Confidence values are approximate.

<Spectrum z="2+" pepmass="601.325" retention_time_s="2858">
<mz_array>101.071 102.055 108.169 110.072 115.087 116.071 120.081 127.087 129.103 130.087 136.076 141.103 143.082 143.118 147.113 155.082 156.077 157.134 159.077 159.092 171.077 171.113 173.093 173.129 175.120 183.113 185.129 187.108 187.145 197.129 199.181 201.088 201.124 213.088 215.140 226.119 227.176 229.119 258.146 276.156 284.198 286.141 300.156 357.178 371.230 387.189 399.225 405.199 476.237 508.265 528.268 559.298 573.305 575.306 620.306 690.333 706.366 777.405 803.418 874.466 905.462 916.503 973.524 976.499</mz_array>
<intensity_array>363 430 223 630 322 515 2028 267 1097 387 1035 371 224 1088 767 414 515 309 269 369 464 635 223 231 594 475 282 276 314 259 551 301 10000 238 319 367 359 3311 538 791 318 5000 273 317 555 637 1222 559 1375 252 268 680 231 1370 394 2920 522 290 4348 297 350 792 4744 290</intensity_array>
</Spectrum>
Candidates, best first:
1. DLGLLDVAEEK (99%)
Modified residues: none; Chemical formula: C52H88N12O20; Neutral mass: 1200.635 Da; Order not fixed by the main ion series: D1-L2
Annotation: 102.055 [immonium E], 129.103 [y1-H2O], 130.087 [y1-NH3], 143.118 [internal LG-CO], 147.113 [y1], 171.113 [internal LG], 173.093 [internal AE-CO], 199.181 [internal LL-CO], 201.088 [internal AE], 201.124 [a2], 227.176 [internal LL], 229.119 [b2], 258.146 [a3], 276.156 [y2], 284.198 [internal LGL], 286.141 [b3], 300.156 [internal VAE], 371.230 [a4], 387.189 [y3-H2O], 399.225 [b4], 405.199 [y3], 476.237 [y4], 575.306 [y5], 690.333 [y6], 803.418 [y7], 916.503 [y8], 973.524 [y9]

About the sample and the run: Protease for the digest: trypsin. Instrument = Orbitrap Exploris 480; fragmentation = HCD.